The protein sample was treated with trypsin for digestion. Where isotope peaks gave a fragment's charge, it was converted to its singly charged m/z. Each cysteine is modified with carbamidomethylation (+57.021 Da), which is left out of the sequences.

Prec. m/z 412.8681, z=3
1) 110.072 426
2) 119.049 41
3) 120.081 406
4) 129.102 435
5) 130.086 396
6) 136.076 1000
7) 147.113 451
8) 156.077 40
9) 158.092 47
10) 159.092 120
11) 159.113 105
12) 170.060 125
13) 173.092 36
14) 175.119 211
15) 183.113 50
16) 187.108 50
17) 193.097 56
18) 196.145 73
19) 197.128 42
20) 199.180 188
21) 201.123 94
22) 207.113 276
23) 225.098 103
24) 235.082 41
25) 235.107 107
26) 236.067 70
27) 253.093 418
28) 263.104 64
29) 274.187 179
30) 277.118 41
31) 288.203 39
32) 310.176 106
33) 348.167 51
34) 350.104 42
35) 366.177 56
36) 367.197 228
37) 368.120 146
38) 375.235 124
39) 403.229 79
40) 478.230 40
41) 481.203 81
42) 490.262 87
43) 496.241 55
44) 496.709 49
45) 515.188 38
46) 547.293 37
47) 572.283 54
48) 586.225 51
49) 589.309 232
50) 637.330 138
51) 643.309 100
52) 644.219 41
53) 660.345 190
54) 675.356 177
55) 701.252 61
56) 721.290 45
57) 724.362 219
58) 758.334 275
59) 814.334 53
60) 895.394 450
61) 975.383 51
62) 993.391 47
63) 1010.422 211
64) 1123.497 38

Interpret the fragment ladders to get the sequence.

From precursor m/z 412.8681 and charge 3+, the neutral mass comes to 1235.582 Da.

With water plus a proton (19.018) as the starting point, the y ladder from the C-terminus reads:
y1 147.113: +128.095 = K
y2 310.176: +163.063 = Y
y3 367.197: +57.021 = G
y4 496.241: +129.044 = E
y5 643.309: +147.068 = F
y6 758.334: +115.025 = D
y7 895.394: +137.060 = H
y8 1010.422: +115.028 = D
y9 1123.497: +113.075 = L/I
End of the y ladder to MH+: 113.09 = L/I

The sequence assigned to this spectrum is LLDHDFEGYK, and its computed mass is 1235.582 Da. These steps cannot tell L from I.

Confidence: almost certain, 99%
Peak labels: Y immonium (136.076); y1 (147.113); y7 (895.394); y1-H2O (129.102); H immonium (110.072); internal DH (253.093); F immonium (120.081); y1-NH3 (130.086); y6 (758.334); y3 (367.197); y8 (1010.422); a2 (199.180); internal DHD (368.120); internal DF-CO (235.107); y2 (310.176); internal DH-CO (225.098); y5 (643.309); internal LDHD (481.203); internal DF (263.104); internal LDH (366.177); y4 (496.241); y8-H2O++ (496.709); y8-NH3 (993.391); internal FE (277.118); y4-H2O (478.230); internal DHDF (515.188); y9 (1123.497)